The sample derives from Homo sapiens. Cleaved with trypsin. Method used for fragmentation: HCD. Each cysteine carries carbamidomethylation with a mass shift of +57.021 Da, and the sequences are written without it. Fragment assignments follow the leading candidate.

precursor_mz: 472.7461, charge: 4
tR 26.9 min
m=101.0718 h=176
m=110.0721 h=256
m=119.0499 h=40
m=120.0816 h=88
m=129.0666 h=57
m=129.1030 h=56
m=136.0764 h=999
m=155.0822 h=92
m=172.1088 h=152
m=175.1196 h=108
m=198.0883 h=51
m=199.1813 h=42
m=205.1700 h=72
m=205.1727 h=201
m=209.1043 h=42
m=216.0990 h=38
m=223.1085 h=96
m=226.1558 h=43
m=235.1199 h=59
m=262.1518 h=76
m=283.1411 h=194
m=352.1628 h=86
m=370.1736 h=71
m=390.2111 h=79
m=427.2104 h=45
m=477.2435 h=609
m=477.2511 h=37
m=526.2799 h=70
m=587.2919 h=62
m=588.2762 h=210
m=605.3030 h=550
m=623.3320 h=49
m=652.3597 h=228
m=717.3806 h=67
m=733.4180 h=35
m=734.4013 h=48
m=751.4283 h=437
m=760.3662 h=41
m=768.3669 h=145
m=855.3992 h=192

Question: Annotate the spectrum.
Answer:
175.12,y1 +R
262.15,y2 +S
390.21,y3 +Q
477.24,y4 +S
605.30,y5 +Q
768.37,y6 +Y
855.40,y7 +S
587.29,y16 3+
226.16,b2 +KP
652.36,b6
751.43,b7 +V
588.28,y5-NH3
733.42,b7-H2O
734.40,b7-NH3
155.08,internal PG
198.09,internal QS-H2O
209.10,internal HA
216.10,internal QS
235.12,internal PH
283.14,internal PGQ
370.17,internal PGQS
427.21,internal HAFA
623.33,internal PHAFAV
101.07,imm Q
110.07,imm H
120.08,imm F
136.08,imm Y

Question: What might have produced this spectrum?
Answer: KPHAFAVPGQSYQSQSR
Certainty: firm

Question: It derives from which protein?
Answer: DNA-binding protein RFX7 (RFX7, Q2KHR2), residues 1096 to 1112.

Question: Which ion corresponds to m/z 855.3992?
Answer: m/z 855.3992 is assigned as y7, that is, the last 7 residues (SYQSQSR), charge 1+.

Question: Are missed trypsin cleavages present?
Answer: Count: 0.